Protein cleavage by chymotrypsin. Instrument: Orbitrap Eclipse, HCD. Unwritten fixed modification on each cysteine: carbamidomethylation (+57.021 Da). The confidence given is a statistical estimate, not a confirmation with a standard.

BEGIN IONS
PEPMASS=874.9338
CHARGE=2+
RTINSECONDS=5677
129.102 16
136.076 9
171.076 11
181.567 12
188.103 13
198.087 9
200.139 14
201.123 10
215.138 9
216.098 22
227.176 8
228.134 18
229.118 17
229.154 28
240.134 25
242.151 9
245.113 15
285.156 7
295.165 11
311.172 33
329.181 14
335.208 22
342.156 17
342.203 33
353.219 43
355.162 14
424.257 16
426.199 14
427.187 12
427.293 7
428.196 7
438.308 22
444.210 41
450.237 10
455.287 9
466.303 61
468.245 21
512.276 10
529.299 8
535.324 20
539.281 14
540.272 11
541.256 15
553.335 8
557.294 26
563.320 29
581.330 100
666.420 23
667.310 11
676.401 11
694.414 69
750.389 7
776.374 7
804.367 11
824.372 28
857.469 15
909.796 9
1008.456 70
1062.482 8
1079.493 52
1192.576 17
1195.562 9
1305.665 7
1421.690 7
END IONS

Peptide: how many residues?
16 residues in total.

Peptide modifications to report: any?
No.

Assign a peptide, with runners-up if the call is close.
1. NTLDLIAPSPADAQHW (99%)

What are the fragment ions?
1008.456: y9, 1079.493: y10, 444.210: b4, 342.203: internal LDL, 311.172: b3-H2O, 824.372: y7, 557.294: b5, 216.098: b2, 342.156: y2, 1192.576: y11, 541.256: y4, 426.199: b4-H2O, 539.281: b5-H2O, 355.162: internal PADA, 329.181: b3, 188.103: a2, 427.187: b4-NH3, 540.272: b5-NH3, 455.287: internal LDLI, 198.087: b2-H2O, 529.299: a5, 1305.665: y12